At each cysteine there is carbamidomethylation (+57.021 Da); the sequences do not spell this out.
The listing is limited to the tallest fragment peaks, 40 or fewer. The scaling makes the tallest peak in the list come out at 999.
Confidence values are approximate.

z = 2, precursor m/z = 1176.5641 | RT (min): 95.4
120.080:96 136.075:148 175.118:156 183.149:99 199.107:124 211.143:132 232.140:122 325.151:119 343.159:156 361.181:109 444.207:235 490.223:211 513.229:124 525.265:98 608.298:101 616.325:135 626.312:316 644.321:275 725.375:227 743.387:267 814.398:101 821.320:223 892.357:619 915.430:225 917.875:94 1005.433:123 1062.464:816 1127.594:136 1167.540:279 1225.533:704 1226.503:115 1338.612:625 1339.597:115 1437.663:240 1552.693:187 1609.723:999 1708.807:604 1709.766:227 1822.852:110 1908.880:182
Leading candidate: TPSGTSIVGDVLYGIASEDEEGR, probability 99%
Chemical formula: C99H158N26O40; Bond coverage: 17 of 22; Precursor neutral mass: 2351.114 Da; Order taken from the database: T1-P2, S3-G4, S6-I7, S17-D19
Fragment annotation: 136.075 -> imm Y; 175.118 -> y1; 199.107 -> b2; 232.140 -> y2; 325.151 -> b4-H2O; 343.159 -> b4; 361.181 -> y3; 444.207 -> b5; 490.223 -> y4; 513.229 -> b6-H2O; 616.325 -> a7; 626.312 -> b7-H2O; 644.321 -> b7; 725.375 -> b8-H2O; 743.387 -> b8; 821.320 -> y7; 892.357 -> y8; 915.430 -> b10; 1005.433 -> y9; 1062.464 -> y10; 1127.594 -> b12; 1167.540 -> p-H2O 2+; 1225.533 -> y11; 1338.612 -> y12; 1437.663 -> y13; 1552.693 -> y14; 1609.723 -> y15; 1708.807 -> y16

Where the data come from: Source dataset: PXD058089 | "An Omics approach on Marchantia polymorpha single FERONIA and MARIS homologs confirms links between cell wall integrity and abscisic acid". The specimen is from Marchantia polymorpha. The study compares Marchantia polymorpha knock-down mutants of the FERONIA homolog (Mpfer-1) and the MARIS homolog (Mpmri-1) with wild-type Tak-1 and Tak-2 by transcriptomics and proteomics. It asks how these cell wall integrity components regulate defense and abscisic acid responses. Experimental condition: run type: fraction series; material: thallus with rhizoids; pooled conditions: Tak-1, Tak-2, Mpfer-1, Mpmri-1; extract: strong cation exchange fractionation; fraction: SCX fraction 7. Proteolysis was carried out with trypsin. Instrument: Q Exactive Plus (fragmentation by HCD).